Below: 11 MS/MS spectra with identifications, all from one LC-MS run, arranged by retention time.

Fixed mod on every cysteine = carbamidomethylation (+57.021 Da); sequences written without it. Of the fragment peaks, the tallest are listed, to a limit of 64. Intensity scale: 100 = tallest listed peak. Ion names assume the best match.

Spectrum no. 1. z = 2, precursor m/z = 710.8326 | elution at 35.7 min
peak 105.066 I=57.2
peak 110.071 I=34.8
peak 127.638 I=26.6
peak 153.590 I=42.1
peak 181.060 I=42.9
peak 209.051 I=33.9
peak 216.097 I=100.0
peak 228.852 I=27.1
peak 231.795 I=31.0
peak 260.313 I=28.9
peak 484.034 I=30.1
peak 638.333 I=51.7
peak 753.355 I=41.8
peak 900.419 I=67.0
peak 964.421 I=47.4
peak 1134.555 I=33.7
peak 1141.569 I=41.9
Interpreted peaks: y8 at 964.421 | y10 at 1134.555 | b2 at 216.097 | y6-CH4SO at 638.333 | y11-CH4SO at 1141.569 | imm(H) at 110.071
Putative peptide: SQAGLFDVSHM[+15.9949]GR
Match confidence: probable, 90%
Next best: none close

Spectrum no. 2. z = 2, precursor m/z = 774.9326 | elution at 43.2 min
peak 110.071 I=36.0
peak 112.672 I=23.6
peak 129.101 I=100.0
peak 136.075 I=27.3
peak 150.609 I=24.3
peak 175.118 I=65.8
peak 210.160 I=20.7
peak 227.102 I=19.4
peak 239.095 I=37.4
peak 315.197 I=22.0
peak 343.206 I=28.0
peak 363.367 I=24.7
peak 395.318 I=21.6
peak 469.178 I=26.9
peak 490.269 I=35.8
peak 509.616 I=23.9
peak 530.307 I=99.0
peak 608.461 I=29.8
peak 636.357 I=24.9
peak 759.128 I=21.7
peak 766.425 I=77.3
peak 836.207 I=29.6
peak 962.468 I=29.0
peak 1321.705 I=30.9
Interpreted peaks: y1 at 175.118 | y3 at 343.206 | y9++ at 530.307 | y11 at 1321.705 | b4 at 490.269 | b6 at 766.425 | b2-H2O at 210.160 | imm(Y) at 136.075
Putative peptide: KVFDLYANVRPAR
Match confidence: probable, 90%
Next best: none close

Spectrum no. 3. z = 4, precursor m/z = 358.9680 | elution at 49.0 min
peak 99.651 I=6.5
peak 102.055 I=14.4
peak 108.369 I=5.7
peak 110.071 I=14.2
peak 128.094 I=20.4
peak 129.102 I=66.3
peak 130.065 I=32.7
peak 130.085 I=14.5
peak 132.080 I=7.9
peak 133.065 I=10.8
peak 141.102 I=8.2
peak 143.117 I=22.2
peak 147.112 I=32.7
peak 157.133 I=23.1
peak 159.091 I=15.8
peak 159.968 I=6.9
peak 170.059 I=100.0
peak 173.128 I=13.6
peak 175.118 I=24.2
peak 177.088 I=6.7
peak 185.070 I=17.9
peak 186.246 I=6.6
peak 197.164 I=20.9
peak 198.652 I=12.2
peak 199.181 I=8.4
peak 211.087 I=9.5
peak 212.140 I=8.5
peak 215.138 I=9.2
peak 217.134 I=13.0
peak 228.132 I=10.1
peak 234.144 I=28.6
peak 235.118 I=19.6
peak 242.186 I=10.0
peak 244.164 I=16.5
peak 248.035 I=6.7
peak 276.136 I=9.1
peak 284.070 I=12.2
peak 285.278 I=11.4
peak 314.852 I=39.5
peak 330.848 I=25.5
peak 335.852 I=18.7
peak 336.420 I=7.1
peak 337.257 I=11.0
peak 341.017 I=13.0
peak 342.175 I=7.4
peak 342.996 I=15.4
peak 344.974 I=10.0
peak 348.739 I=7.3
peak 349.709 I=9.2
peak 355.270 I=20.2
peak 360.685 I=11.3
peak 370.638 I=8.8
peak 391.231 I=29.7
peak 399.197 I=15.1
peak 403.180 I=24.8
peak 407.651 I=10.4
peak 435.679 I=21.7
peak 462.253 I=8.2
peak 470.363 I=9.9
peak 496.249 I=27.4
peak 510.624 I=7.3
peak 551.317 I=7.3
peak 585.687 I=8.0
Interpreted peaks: y1 at 147.112 | y3 at 399.197 | y4 at 496.249 | b2 at 242.186 | b3 at 355.270 | y1-H2O at 129.102 | y1-NH3 at 130.085 | y6-H2O++ at 360.685 | b3-H2O at 337.257 | imm(E) at 102.055 | imm(H) at 110.071
Putative peptide: KLILGGIEIPHDK
Match confidence: probable, 90%
Next best: none close

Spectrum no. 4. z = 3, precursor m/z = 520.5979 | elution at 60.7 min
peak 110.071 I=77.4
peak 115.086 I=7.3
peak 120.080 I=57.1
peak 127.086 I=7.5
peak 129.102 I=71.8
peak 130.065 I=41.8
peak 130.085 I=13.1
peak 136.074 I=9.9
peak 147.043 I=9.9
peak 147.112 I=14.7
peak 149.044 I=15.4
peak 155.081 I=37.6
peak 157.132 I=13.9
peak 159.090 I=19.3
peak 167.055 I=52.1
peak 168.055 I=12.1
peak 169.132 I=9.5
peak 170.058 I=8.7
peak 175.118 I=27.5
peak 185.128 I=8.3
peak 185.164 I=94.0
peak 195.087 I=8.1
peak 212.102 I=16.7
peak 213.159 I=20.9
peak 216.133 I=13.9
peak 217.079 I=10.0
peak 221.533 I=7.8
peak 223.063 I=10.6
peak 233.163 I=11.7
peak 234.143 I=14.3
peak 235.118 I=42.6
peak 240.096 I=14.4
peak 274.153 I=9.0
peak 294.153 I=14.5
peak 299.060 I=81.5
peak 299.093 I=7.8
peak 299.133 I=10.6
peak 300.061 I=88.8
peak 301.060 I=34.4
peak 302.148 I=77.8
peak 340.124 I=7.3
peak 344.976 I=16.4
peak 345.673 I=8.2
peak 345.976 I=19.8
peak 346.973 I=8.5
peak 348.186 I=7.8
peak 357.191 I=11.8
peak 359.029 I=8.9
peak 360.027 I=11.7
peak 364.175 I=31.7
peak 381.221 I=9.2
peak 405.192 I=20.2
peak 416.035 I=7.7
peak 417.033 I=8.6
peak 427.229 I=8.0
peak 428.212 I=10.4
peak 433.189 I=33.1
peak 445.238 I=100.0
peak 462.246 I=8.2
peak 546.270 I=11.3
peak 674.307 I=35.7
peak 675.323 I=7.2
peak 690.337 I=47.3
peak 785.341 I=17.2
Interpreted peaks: y1 at 147.112 | y2 at 234.143 | y3 at 348.186 | y4 at 445.238 | y7 at 674.307 | b2 at 213.159 | y1-H2O at 129.102 | y1-NH3 at 130.085 | y2-H2O at 216.133 | y4-H2O at 427.229 | y4-NH3 at 428.212 | y8-NH3 at 785.341 | a2 at 185.164 | int(PNS) at 299.133 | int(PGF) at 302.148 | int(PGFM) at 433.189 | int(PGFMI) at 546.270 | imm(F) at 120.080
Putative peptide: VIPGFMIQGGDPNSK
Match confidence: probable, 90%
Next best: none close

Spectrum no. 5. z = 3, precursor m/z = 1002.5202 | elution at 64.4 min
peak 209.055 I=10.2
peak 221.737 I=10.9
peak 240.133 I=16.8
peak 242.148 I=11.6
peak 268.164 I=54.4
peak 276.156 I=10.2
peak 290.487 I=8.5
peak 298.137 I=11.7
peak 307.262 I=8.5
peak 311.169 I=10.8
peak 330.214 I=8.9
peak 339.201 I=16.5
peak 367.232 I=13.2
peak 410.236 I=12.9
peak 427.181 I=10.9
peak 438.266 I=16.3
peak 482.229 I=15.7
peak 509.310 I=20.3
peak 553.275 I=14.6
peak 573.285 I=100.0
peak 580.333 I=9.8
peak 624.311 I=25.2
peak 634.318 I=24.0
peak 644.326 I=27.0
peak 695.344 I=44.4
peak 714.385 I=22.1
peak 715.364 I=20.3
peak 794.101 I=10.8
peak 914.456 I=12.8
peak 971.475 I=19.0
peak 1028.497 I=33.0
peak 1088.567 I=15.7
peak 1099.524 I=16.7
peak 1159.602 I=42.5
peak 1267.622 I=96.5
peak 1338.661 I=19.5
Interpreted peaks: y2 at 276.156 | y5 at 573.285 | y6 at 644.326 | y7 at 715.364 | y10 at 914.456 | y11 at 971.475 | y12 at 1028.497 | y13 at 1099.524 | y15 at 1267.622 | y15++ at 634.318 | y16 at 1338.661 | b11 at 1088.567 | b12 at 1159.602 | int(AAP) at 240.133 | int(AVA) at 242.148 | int(APV) at 268.164 | int(PAE) at 298.137 | int(AAAP) at 311.169 | int(AAPV) at 339.201 | int(PVAV) at 367.232 | int(PAEE) at 427.181 | int(PVAVAA) at 509.310
Putative peptide: GLENKFGVTAAAPVAVAAAPAAGGGAAAAPAEEK
Match confidence: probable, 90%
Next best: none close

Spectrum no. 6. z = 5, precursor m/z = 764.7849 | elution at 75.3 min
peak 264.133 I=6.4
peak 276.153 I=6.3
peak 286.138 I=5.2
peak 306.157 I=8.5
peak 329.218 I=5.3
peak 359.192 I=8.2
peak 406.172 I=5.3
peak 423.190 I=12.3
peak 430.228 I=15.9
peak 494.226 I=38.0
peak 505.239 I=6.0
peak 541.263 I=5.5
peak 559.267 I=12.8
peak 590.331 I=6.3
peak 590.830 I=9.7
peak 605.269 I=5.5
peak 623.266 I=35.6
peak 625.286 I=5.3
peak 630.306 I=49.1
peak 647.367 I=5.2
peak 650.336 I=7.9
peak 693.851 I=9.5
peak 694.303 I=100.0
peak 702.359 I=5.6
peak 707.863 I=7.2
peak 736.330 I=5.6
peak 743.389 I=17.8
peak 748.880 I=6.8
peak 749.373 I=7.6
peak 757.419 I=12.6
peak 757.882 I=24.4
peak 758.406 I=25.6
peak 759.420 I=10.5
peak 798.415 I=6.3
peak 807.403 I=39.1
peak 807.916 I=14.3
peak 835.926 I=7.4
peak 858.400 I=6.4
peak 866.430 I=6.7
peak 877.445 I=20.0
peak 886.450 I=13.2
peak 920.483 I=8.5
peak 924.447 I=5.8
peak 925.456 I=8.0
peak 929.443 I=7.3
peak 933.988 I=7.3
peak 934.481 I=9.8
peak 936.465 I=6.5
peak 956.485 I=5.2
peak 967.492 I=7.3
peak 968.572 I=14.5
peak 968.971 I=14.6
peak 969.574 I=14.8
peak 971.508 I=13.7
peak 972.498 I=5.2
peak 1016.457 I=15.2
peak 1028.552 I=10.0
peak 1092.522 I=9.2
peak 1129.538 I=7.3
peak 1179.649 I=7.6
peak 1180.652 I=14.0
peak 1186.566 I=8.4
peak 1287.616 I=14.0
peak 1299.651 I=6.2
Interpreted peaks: y2 at 276.153 | y3 at 423.190 | y4 at 494.226 | y5 at 623.266 | y6 at 694.303 | y8 at 920.483 | y10 at 1092.522 | b3 at 329.218 | b8 at 956.485 | b10 at 1186.566 | b11 at 1299.651 | b11++ at 650.336 | b12++ at 693.851 | b13++ at 757.882 | b15++ at 835.926 | b16++ at 886.450 | b27+++ at 967.492 | y3-CH4SO at 359.192 | y4-CH4SO at 430.228 | y5-CH4SO at 559.267 | y6-CH4SO at 630.306 | y7-CH4SO at 743.389 | b13-H2O++ at 748.880 | b13-NH3++ at 749.373 | b14-H2O++ at 798.415 | b16-H2O++ at 877.445 | b17-H2O++ at 933.988 | b17-NH3++ at 934.481 | int(IGD) at 286.138
Putative peptide: LSKPCQNKTEISQVGTISANNDKTIGDLIAEAM[+15.9949]EK
Match confidence: probable, 90%
Next best: none close

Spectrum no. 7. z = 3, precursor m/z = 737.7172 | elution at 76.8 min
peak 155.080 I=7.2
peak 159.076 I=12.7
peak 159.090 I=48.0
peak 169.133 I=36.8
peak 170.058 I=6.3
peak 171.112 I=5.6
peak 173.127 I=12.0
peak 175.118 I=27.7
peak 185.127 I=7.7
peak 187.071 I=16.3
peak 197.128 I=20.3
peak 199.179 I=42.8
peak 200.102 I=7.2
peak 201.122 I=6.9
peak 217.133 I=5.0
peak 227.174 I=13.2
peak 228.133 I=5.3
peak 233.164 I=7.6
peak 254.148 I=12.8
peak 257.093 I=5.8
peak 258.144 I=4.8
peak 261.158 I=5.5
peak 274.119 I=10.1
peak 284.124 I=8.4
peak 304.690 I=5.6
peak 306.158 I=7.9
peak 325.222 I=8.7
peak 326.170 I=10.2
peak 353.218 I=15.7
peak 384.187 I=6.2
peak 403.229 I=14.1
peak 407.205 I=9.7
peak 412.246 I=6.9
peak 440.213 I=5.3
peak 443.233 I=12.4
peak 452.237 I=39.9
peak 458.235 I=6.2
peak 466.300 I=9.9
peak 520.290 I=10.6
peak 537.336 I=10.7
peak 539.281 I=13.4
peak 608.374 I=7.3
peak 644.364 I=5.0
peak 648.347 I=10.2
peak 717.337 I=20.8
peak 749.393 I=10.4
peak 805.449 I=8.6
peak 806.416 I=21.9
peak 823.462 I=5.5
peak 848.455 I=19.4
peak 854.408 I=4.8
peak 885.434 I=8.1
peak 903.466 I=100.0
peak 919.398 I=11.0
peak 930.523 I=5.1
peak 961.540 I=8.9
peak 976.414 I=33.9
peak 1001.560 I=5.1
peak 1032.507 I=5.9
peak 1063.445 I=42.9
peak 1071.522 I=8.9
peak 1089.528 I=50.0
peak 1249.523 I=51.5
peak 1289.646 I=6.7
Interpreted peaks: y1 at 175.118 | y2 at 306.158 | y3 at 407.205 | y4 at 520.290 | y5 at 648.347 | y6 at 749.393 | y7 at 806.416 | y8 at 903.466 | y8++ at 452.237 | y9 at 1032.507 | y10 at 1089.528 | y12 at 1289.646 | b2 at 187.071 | b3 at 284.124 | b5 at 440.213 | b6 at 539.281 | y8-H2O++ at 443.233 | y10-H2O at 1071.522 | a2 at 159.076 | int(PVG) at 254.148 | int(SIG) at 258.144 | int(EPV) at 326.170 | int(PVGV) at 353.218 | int(PGTQ) at 384.187 | int(PVGVI) at 466.300 | int(PVGVIA) at 537.336
Putative peptide: GEPVGVIAAQSIGEPGTQLTMR
Match confidence: secure, 99%
Next best: none close

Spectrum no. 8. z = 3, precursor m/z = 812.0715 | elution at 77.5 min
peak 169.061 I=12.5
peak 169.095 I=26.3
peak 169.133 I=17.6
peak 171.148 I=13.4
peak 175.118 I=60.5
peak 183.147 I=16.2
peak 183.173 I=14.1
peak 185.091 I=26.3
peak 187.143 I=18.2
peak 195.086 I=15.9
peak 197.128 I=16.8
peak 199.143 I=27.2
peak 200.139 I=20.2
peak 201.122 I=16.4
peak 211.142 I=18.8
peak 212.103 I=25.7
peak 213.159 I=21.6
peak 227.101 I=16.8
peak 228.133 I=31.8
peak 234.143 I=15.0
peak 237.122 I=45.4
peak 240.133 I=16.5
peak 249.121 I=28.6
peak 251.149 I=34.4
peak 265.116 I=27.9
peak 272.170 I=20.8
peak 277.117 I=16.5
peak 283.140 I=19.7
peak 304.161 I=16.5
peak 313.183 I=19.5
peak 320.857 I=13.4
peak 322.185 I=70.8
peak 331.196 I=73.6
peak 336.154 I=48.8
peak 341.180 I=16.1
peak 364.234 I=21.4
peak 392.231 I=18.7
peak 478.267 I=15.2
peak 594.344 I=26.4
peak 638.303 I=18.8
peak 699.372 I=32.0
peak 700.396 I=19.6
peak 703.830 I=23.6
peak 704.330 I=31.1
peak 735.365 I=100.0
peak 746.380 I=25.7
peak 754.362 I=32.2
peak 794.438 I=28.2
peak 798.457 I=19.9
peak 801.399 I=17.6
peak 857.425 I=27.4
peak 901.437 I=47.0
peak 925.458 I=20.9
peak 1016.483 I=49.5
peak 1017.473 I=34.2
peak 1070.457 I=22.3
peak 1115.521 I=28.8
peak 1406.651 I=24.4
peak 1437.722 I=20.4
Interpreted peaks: y1 at 175.118 | y6 at 754.362 | y7 at 901.437 | y8 at 1016.483 | y9 at 1115.521 | y12 at 1406.651 | y12++ at 703.830 | b2 at 265.116 | b3 at 336.154 | b6 at 699.372 | b6-H2O++ at 341.180 | b7-H2O at 794.438 | a2 at 237.122 | int(ALH) at 322.185 | y12++ isotope at 704.330
Putative peptide: TYALHLIDTPGHVDFTYEVSR
Match confidence: probable, 90%
Next best: none close

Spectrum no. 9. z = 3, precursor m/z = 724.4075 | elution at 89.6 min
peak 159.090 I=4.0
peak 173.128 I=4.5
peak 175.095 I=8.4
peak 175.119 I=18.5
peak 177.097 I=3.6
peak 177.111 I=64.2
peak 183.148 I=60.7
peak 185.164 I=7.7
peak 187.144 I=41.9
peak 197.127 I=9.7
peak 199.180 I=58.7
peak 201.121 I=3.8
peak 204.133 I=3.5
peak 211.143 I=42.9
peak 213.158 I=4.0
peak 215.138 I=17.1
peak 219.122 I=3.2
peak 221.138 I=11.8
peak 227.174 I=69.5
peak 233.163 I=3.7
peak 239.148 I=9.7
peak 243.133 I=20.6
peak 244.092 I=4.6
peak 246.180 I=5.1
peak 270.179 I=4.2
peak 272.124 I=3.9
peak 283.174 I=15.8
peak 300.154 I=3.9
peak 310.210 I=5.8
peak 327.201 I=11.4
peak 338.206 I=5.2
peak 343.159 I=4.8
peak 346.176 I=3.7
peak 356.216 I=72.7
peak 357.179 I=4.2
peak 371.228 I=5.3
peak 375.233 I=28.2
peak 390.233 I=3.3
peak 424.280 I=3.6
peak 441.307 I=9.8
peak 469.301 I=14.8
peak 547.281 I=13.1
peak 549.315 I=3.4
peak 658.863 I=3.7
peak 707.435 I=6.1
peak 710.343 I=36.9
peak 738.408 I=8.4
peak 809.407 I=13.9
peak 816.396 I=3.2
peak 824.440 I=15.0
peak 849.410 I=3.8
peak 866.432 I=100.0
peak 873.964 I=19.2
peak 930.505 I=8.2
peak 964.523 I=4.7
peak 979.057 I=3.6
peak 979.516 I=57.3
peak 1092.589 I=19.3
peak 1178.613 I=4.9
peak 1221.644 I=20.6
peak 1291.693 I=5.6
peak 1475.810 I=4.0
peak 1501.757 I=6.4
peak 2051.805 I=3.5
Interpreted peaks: y2 at 246.180 | y9 at 964.523 | y11 at 1178.613 | y12 at 1291.693 | y14 at 1475.810 | y14++ at 738.408 | y16++ at 824.440 | y17++ at 873.964 | y18++ at 930.505 | y19++ at 979.057 | b2 at 215.138 | b2-H2O at 197.127 | a2 at 187.144
Putative peptide: TIPIVGDAILVDREFGTGAVK
Match confidence: probable, 90%
Next best: none close

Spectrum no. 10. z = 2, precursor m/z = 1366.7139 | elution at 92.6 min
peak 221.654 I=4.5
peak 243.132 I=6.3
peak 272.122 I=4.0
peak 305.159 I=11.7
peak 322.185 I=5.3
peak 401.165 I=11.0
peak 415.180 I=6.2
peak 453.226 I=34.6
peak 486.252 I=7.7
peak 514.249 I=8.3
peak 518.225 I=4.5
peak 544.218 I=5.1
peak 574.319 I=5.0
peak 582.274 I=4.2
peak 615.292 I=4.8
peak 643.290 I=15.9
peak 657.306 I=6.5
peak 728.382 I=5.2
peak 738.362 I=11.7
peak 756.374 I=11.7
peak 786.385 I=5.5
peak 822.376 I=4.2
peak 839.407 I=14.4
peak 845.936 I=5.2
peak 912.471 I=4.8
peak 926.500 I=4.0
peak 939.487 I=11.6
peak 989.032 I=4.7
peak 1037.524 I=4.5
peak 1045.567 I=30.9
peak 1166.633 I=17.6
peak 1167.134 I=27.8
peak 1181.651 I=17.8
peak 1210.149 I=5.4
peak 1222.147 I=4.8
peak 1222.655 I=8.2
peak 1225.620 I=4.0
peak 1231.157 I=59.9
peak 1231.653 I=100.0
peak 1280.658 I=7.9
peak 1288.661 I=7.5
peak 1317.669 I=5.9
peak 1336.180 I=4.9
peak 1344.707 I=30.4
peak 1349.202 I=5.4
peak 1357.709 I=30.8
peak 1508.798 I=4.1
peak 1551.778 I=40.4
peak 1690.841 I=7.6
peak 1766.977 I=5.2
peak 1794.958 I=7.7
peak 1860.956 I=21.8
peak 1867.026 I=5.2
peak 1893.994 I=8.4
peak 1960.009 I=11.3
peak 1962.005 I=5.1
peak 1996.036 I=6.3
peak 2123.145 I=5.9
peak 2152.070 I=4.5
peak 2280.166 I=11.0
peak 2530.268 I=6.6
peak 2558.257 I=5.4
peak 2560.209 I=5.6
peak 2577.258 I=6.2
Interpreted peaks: y2 at 322.185 | y3 at 453.226 | y4 at 582.274 | y6 at 738.362 | y7 at 839.407 | y11 at 1225.620 | y14 at 1551.778 | y17++ at 939.487 | y18++ at 989.032 | y19++ at 1045.567 | y21++ at 1166.633 | y22++ at 1231.157 | y23++ at 1288.661 | b3 at 272.122 | b4 at 401.165 | b5 at 514.249 | b6 at 643.290 | b7 at 756.374 | b9 at 912.471 | b11 at 1181.651 | b17 at 1794.958 | b18 at 1893.994 | b22 at 2280.166 | y2-NH3 at 305.159 | y7-NH3 at 822.376 | y15-NH3 at 1690.841 | y15-NH3++ at 845.936 | y17-NH3 at 1860.956 | y18-NH3 at 1960.009 | y22-H2O++ at 1222.147 | y22-NH3++ at 1222.655 | a5 at 486.252 | a6 at 615.292 | a7 at 728.382 | parent-H2O++ at 1357.709 | int(EI) at 243.132 | int(GDEI) at 415.180 | y21++ isotope at 1167.134 | y22++ isotope at 1231.653
Putative peptide: VGDEIEIVGLRPTQSTVVTGVEMFR
Match confidence: secure, 99%
Next best: none close

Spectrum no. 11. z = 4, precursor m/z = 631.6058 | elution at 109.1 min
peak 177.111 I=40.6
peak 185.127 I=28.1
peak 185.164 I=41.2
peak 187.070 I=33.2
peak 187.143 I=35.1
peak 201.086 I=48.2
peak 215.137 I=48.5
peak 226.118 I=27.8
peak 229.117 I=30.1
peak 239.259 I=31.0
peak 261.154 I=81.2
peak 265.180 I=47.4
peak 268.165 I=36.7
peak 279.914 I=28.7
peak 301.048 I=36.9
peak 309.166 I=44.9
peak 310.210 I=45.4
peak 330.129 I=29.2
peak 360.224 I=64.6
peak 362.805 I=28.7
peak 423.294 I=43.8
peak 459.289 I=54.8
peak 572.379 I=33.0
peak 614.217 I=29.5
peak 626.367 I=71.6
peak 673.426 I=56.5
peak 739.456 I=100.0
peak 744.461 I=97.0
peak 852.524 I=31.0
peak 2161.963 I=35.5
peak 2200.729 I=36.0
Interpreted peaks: y2 at 261.154 | y3 at 360.224 | y4 at 459.289 | y5 at 572.379 | y6 at 673.426 | y7 at 744.461 | b6 at 626.367 | b7 at 739.456 | b8 at 852.524 | int(IA) at 185.127 | int(EG) at 187.070 | int(TL-CO) at 187.143 | int(AE) at 201.086 | int(TL) at 215.137 | int(EV) at 229.117 | int(PLV) at 310.210 | int(AEE) at 330.129 | int(PLVI) at 423.294
Putative peptide: MGKPLVIIAEEVEGEALATLVVNK
Match confidence: probable, 90%
Next best: none close

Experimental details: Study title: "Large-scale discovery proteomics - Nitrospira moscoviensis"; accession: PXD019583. The sample was prepared from Nitrospira moscoviensis. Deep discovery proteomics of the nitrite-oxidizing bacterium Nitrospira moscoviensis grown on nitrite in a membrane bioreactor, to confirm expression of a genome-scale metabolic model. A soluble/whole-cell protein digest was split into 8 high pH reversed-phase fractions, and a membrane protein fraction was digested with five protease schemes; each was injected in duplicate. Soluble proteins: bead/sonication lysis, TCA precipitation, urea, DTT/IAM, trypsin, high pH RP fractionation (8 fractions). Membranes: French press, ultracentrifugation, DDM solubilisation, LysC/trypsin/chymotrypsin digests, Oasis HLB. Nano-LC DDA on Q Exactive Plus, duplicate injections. The sample: run type: fraction series; strain: M-1; genome: NZ_CP011801.1; material: cells; medium: NOB mineral salts medium with nitrite; setting: membrane bioreactor, steady state; extract: soluble protein fraction, high pH reversed-phase fractionated; fraction: high pH fraction 6. Protein digestion was performed with trypsin.